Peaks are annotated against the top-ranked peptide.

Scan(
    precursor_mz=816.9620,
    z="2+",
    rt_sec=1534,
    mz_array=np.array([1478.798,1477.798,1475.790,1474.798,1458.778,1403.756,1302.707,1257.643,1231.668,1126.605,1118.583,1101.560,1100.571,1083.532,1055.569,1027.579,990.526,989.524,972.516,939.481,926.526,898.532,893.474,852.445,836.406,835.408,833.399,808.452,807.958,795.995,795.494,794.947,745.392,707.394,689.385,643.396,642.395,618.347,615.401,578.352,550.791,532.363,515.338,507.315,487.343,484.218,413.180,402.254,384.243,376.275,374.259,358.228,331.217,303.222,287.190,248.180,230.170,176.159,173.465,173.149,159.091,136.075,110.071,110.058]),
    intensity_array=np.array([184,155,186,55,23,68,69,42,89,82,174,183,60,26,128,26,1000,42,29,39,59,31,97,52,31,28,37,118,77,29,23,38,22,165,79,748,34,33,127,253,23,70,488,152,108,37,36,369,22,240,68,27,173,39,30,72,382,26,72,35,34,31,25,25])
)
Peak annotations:
990.526: y6
643.396: b4
515.338: b3
230.170: intact tag
402.254: b2
578.352: y3
376.275: y1
1101.560: y7-NH3
1118.583: y7
331.217: b1
707.394: y4
507.315: y2
1055.569: b7
615.401: a4
808.452: parent-NH3++
487.343: a3
893.474: y5
1231.668: y8
1126.605: b8
689.385: y4-H2O
807.958: parent-H2O++
1302.707: y9
374.259: a2
1100.571: y7-H2O
926.526: b6
1257.643: b9
303.222: a1
484.218: internal PWEA
413.180: internal PWE
159.091: immonium W
898.532: a6
972.516: y6-H2O
1027.579: a7
550.791: y7-H2O++
384.243: b2-H2O
Suggested sequence: [TMT6plex]-TAIQPWEAMK[TMT6plex]
Chance of being right: 0.99
Mods: a TMT 6/10/11-plex tag on the N-terminus and a TMT 6/10/11-plex tag on K10
Formula: C69[13C]8H123N15[15N]2O19S
Calculated mass: 1631.9111 Da
Precursor mass error: -1.0 ppm
Intensity explained: 79%
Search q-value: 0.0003
Protein: Uncharacterized protein (CTHT_0042420, G0SAI6)
Order taken from the database: none

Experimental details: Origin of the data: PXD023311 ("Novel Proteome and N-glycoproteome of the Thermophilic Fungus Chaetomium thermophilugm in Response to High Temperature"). This sample is of Thermochaetoides thermophila origin. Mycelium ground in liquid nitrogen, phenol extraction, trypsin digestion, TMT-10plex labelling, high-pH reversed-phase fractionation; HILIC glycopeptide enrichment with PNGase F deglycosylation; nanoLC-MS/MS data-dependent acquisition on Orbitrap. The sample: strain: CGMCC 3.17990; material: mycelium; medium: CCM medium; time: 3 days growth; temperature: 30, 50 and 55 °C mixed in one TMT set; fraction: 12. Protein cleavage by trypsin. Fragmentation by HCD; spectra measured on Q Exactive Plus.